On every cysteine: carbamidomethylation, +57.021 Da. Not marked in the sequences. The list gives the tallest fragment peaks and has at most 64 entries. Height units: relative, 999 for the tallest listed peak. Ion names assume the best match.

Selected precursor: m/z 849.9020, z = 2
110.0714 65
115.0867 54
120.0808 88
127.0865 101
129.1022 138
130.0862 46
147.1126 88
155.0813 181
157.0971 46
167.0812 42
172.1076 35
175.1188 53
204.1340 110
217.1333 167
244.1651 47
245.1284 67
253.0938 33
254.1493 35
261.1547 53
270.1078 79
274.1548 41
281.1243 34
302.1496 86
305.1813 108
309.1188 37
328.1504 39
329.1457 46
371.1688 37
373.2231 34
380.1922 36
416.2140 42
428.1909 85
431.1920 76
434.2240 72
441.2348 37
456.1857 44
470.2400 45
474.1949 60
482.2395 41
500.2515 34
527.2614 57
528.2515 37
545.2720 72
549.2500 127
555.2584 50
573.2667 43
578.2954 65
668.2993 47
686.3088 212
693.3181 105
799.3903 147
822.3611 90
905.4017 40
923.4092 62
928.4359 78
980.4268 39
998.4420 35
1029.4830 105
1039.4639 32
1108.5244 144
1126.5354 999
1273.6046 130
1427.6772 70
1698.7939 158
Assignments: 147.1126: y1 +K, 204.1340: y2 +G, 305.1813: y3 +T, 434.2240: y4 +E, 549.2500: y5 +D, 686.3088: y6 +H, 799.3903: y7 +L, 928.4359: y8 +E, 1029.4830: y9 +T, 1126.5354: y10 +P, 1273.6046: y11 +F, 1427.6772: y13 +GP, 157.0971: b2 +VG, 329.1457: b4 +DG, 573.2667: b6 +PF, 130.0862: y1-17, 416.2140: y4-18, 668.2993: y6-18, 1108.5244: y10-18, 555.2584: b6-18, 129.1022: a2, 545.2720: a6, 1698.7939: p, 127.0865: int. GP-28, 155.0813: int. GP, 217.1333: int. PF-28, 245.1284: int. PF, 253.0938: int. HD, 270.1078: int. DGP, 302.1496: int. GPF, 328.1504: int. PTE, 380.1922: int. ELH, 441.2348: int. PTEL, 578.2954: int. PTELH, 693.3181: int. PTELHD, 110.0714: immonium H, 120.0808: immonium F
Match: VGDGPFPTELHDETGK [0.99]
Chemical formula: C74H111N19O27
Theoretical neutral mass: 1697.7897 Da
Error: -0.1 ppm
Intensity explained: 77%
Taxon: Spodoptera frugiperda

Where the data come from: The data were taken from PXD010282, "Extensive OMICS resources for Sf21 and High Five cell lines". The study covers Spodoptera frugiperda and Trichoplusia ni. Recorded for this sample: strain: Sf21; material: cells; extract: tryptic peptides, high pH reversed-phase prefractionated; method: MaxQuant Andromeda peak list, HCD FTMS. The enzyme used for digestion was trypsin. These are deconvoluted peaks, so an ion of higher charge, the precursor included, can appear at its 1+ m/z.